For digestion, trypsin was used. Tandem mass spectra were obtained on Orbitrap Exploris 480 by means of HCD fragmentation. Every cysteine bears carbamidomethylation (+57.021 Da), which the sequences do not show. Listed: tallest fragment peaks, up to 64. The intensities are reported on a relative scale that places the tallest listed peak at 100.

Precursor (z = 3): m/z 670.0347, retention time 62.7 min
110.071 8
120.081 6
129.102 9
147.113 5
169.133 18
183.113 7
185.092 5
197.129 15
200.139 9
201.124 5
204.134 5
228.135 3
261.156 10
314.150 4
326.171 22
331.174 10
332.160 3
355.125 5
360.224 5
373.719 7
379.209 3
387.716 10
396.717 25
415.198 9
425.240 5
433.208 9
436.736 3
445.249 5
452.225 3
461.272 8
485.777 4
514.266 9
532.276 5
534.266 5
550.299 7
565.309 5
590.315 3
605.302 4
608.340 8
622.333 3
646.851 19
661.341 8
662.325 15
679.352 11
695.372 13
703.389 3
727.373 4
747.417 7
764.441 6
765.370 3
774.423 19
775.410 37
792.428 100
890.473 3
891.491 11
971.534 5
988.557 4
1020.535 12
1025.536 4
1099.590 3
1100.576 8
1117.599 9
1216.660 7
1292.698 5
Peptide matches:
- QVSVHAGIPVEVPSFTVNK | 99%
Mods: none; Monoisotopic mass: 2007.0789 Da; Intensity explained: 85%; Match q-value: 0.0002; Observed mass: 2007.082 Da
Fragment annotation: 110.071 -> Imm-H, 120.081 -> Imm-F, 129.102 -> y1-H2O, 147.113 -> y1, 169.133 -> int(PV-CO), 183.113 -> int(TV-H2O), 185.092 -> int(PS), 197.129 -> int(PV), 200.139 -> a2, 201.124 -> int(TV), 228.135 -> b2, 261.156 -> y2, 314.150 -> int(PSF-H2O), 326.171 -> int(PVE), 331.174 -> b7-H2O²⁺, 332.160 -> int(PSF), 360.224 -> y3, 379.209 -> int(HAGI), 387.716 -> b8-H2O²⁺, 396.717 -> b8²⁺, 425.240 -> int(PVEV), 433.208 -> int(PSFT), 436.736 -> b9-NH3²⁺, 445.249 -> b9²⁺, 461.272 -> y4, 485.777 -> b10-H2O²⁺, 532.276 -> int(PSFTV), 534.266 -> b5-NH3, 550.299 -> b11-H2O²⁺, 565.309 -> y16³⁺, 605.302 -> b6-NH3, 608.340 -> y5, 622.333 -> b6, 661.341 -> b7-H2O, 662.325 -> b7-NH3, 679.352 -> b7, 695.372 -> y6, 764.441 -> a8, 774.423 -> b15²⁺, 775.410 -> b8-NH3, 792.428 -> b8, 891.491 -> y8, 971.534 -> b10-NH3, 988.557 -> b10, 1020.535 -> y9, 1099.590 -> b11-H2O, 1100.576 -> b11-NH3, 1117.599 -> b11, 1216.660 -> b12
Apparently also in the isolation window: QENFSLPGLGQIHADTVGK (3+, m/z 671.01): 204.134 -> y2, 590.315 -> y6, 727.373 -> y7, 1025.536 -> y10, 1292.698 -> y13